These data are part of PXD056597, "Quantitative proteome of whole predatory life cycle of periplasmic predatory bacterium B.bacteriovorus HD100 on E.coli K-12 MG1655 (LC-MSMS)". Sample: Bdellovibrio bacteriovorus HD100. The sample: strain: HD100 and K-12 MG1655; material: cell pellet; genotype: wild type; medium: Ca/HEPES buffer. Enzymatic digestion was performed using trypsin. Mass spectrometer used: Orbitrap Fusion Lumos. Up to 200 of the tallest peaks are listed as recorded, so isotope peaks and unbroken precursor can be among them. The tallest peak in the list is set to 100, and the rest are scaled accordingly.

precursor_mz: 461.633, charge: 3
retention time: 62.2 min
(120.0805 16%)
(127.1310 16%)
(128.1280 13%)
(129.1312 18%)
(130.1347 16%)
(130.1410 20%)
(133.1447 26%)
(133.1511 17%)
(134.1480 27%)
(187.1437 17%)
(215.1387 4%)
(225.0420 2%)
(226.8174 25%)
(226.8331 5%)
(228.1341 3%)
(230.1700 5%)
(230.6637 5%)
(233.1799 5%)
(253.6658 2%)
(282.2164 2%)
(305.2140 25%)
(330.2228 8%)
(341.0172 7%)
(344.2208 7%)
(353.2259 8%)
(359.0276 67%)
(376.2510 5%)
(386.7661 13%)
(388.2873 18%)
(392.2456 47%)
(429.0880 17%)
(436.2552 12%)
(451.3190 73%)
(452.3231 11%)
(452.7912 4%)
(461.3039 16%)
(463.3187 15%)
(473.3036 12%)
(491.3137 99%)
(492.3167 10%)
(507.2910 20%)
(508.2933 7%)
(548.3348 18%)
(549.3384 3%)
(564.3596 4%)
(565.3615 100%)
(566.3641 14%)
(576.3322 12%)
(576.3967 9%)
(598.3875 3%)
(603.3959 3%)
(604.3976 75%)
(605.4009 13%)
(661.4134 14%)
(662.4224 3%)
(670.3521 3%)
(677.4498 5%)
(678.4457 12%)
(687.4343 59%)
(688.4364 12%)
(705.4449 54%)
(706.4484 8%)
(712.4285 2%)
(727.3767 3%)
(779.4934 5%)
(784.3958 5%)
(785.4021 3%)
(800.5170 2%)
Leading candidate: (+304.21)-SVLTINK(+304.21), 0.99
Formula: C50[13C]14H113N11[15N]4O17; Organism: Bdellovibrio bacteriovorus; Precursor neutral mass: 1381.877 Da
Fragment matches:
127.1310  reporter ion
128.1280  reporter ion
129.1312  reporter ion
130.1347  reporter ion
130.1410  reporter ion
133.1447  reporter ion
133.1511  reporter ion
134.1480  reporter ion
187.1437  internal LT-CO
215.1387  internal LT
228.1341  internal IN
305.2140  intact tag
392.2456  b1
451.3190  y1
452.3231  y1 iso1
463.3187  a2
473.3036  b2-H2O
491.3137  b2
492.3167  b2 iso1
548.3348  y2-NH3
549.3384  y2-NH3 iso1
565.3615  y2
566.3641  y2 iso1
576.3967  a3
604.3976  b3
605.4009  b3 iso1
661.4134  y3-NH3
662.4224  y3-NH3 iso1
677.4498  a4
678.4457  y3
687.4343  b4-H2O
688.4364  b4-H2O iso1
705.4449  b4
706.4484  b4 iso1
779.4934  y4
800.5170  b5-H2O
Probably co-isolated: (+304.21)-MAYGGFK(+304.21) [z=3] - b2 507.2910, y2 598.3875, b3 670.3521, y4 712.4285, b4 727.3767, b5 784.3958